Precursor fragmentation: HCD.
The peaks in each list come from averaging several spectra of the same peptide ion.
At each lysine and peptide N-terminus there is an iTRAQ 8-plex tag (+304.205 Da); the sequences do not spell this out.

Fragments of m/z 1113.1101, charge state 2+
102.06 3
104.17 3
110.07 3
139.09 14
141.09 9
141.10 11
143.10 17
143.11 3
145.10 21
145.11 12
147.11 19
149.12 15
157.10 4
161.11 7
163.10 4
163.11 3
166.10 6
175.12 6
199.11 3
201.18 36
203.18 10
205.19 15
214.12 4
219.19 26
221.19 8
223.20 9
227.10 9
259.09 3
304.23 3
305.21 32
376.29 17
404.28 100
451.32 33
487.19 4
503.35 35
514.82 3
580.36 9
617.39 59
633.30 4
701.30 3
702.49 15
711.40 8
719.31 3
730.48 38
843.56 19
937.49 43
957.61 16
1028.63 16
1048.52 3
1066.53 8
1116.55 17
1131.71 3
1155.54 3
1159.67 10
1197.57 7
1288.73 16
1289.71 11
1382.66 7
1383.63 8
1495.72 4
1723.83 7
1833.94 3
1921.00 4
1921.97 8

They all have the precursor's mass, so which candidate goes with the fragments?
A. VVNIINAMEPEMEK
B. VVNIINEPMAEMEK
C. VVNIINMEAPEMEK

(A)
Matched fragment ions of the b and y series: 17 for A, 11 for B and 13 for C.

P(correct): 0.99
Ions assigned:
imm E	102.06
internal EP-28	199.11
internal VN	214.12
internal EP	227.10
tag ion	305.21
a1	376.29
b1	404.28
y1	451.32
internal MEPE	487.19
b2	503.35
y2	580.36
b3	617.39
a4	702.49
y3	711.40
b4	730.48
b5	843.56
y5	937.49
b6	957.61
b7	1028.63
y6-18	1048.52
y6	1066.53
b8	1159.67
y7	1197.57
b9	1288.73
b9 M+1	1289.71
y9	1382.66
y10	1495.72